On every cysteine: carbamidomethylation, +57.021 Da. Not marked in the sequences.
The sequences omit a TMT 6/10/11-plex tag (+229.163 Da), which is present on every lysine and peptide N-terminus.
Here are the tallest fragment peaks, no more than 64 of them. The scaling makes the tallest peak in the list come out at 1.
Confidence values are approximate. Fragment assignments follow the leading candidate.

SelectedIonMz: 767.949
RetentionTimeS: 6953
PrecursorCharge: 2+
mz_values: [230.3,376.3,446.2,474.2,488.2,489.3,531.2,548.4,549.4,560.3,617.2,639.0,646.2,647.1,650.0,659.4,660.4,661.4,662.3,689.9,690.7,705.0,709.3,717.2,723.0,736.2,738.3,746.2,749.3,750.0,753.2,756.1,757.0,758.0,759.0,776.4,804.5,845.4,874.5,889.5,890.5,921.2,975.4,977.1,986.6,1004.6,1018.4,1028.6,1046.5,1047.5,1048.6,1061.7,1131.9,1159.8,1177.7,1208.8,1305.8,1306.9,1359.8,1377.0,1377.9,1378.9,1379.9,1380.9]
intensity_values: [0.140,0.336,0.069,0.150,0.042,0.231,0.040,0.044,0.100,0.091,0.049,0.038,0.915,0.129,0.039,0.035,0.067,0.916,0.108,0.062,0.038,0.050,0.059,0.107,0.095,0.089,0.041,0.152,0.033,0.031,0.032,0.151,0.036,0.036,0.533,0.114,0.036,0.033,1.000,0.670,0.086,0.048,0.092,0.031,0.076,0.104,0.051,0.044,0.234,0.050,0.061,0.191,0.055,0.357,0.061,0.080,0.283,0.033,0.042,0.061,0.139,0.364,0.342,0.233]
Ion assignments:
376.3,y1 +K
489.3,y2 +I
560.3,y3 +A
661.4,y4 +T
776.4,y5 +D
889.5,y6 +L
1004.6,y7 +D
1061.7,y8 +G
1208.8,y9 +F
474.2,b2 +PF
531.2,b3 +G
646.2,b4 +D
874.5,b6 +LD
975.4,b7 +T
1046.5,b8 +A
1159.8,b9 +I
986.6,y7-18
1028.6,b8-18
446.2,a2
1018.4,a8
759.0,precursor-18(2+)
647.1,b4+i
662.3,y4+i
890.5,y6+i
1047.5,b8+i
Candidate: PFGDLDTAIK, very high, 99%
Bonds covered: 9 of 9; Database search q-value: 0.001; Source protein: dihydropyrimidine dehydrogenase (NADP(+)) (PAPYR_2780, A0ABQ8UP25); Location: 974-983; Taxon: Paratrimastix pyriformis; Residues whose order the peaks leave open: none

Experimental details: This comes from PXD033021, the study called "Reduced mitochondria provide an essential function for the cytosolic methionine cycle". The origin of the sample is Paratrimastix pyriformis. Experimental condition: material: cells; tmt channels: differential centrifugation subcellular fractions (LOPIT). enzyme=trypsin. Mass spectrometer Orbitrap Fusion, fragmentation CID. Fragment m/z values are accurate only to about 0.5.